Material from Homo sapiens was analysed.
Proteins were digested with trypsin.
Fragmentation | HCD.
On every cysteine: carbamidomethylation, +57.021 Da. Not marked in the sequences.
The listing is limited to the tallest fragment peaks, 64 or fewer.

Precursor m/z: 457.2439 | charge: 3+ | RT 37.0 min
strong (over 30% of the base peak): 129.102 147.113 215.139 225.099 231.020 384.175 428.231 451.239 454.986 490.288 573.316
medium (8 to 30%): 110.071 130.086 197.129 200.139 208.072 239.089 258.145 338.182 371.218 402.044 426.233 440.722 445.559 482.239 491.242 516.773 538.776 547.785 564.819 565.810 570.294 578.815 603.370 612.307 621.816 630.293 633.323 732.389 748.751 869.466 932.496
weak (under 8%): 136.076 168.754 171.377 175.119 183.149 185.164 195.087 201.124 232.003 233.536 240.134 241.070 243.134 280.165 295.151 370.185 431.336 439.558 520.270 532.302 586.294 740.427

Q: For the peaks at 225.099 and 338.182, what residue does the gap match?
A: The residue mass of leucine or isoleucine (L/I) is 113.084, which matches the gap of 113.083.

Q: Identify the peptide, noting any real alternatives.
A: SHLYEHLTLEK
How sure: 0.99
Alternative assignments: n/a

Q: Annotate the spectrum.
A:
imm. H: 110.071
y1-H2O: 129.102
y1-NH3: 130.086
imm. Y: 136.076
y1: 147.113
internal-LT-H2O: 197.129
internal-LT: 215.139
b2: 225.099
internal-LE: 243.134
y2-H2O: 258.145
b3: 338.182
b6++: 384.175
y7-H2O++: 426.233
y10+++: 428.231
b7++: 440.722
p-H2O+++: 451.239
b8-H2O++: 482.239
y4: 490.288
b8++: 491.242
y8++: 516.773
b9-H2O++: 538.776
b9++: 547.785
y9++: 573.316
y5: 603.370
b10++: 612.307
b5: 630.293
y10-NH3++: 633.323
y6: 740.427
y7: 869.466